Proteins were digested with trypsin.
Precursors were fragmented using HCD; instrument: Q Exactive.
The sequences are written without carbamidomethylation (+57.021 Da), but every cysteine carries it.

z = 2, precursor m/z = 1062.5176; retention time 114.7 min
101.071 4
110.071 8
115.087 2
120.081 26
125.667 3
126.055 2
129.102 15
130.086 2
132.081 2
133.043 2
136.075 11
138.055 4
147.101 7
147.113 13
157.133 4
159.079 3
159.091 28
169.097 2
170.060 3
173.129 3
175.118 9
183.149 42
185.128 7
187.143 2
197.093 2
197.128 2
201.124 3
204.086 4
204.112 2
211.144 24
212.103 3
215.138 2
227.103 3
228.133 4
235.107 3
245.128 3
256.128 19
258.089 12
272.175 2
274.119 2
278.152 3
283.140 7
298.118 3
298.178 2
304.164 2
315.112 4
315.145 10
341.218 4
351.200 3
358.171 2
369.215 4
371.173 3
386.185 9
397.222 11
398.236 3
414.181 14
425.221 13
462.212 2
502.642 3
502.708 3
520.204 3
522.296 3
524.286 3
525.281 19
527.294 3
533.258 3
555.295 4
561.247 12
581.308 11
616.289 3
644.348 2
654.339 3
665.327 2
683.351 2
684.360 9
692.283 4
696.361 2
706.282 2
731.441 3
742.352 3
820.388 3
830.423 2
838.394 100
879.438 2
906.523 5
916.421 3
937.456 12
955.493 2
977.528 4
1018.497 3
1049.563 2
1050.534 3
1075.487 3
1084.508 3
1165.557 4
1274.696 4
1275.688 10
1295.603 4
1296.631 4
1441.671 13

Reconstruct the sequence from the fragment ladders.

The precursor ion at m/z 1062.5176 carries charge 2+, so its neutral mass is 2123.021 Da.

The y-ion series, read from the C-terminus, with a start of 19.018 (water plus a proton):
y1 147.113: +128.095 = K
y2 278.152: +131.039 = M
y3 425.221: +147.069 = F
y4 524.286: +99.065 = V
y5 581.308: +57.022 = G
y7 838.394: +257.086 = a gap (could be C(+57.02) + P, or E + Q, in either order)
y8 937.456: +99.062 = V
y9 1050.534: +113.078 = L/I
y10 1165.557: +115.023 = D
y12 1441.671: +276.114 = a gap (could be E + F, in either order)
From the final y ion to the whole peptide (MH+): 682.36 = residues left unassigned

b series read N-terminus first; origin at a proton (1.007):
b2 159.079: +158.072 = a gap (could be A + S, or G + T, in either order)
b3 256.128: +97.049 = P
b4 369.215: +113.087 = L/I
b5 555.295: +186.080 = W
b6 683.351: +128.056 = Q
b7 830.423: +147.072 = F

Given the precursor mass, the b ion at 830.423 and the y ion at 1165.557 break bonds that are 129.06 apart: E

Combined: {158.072}PLWQFEDLV{257.086}GVFMK. These steps give only the mass of each gap. Each L may be isoleucine.

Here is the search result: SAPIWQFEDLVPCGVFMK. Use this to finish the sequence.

The gap of 158.072 is SA, calculated 158.069.
The gap of 257.086 is PC[Carbamidomethyl], calculated 257.083.
The peptide's calculated mass is 2123.022 Da.

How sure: confident, 99%
Marked peaks: 101.071 [Q immonium] | 120.081 [F immonium] | 129.102 [y1-18] | 130.086 [y1-17] | 133.043 [C(cam) immonium] | 147.113 [y1] | 159.079 [b2] | 159.091 [W immonium] | 228.133 [a3] | 256.128 [b3] | 278.152 [y2] | 304.164 [GVF internal] | 315.112 [PCG internal] | 341.218 [a4] | 351.200 [b4-18] | 369.215 [b4] | 397.222 [PIW internal] | 414.181 [VPCG internal] | 425.221 [y3] | 462.212 [WQF internal] | 520.204 [QFED internal] | 524.286 [y4] | 525.281 [PIWQ internal] | 527.294 [a5] | 555.295 [b5] | 561.247 [PCGVF internal] | 581.308 [y5] | 683.351 [b6] | 830.423 [b7] | 838.394 [y7] | 937.456 [y8] | 1050.534 [y9] | 1165.557 [y10] | 1441.671 [y12]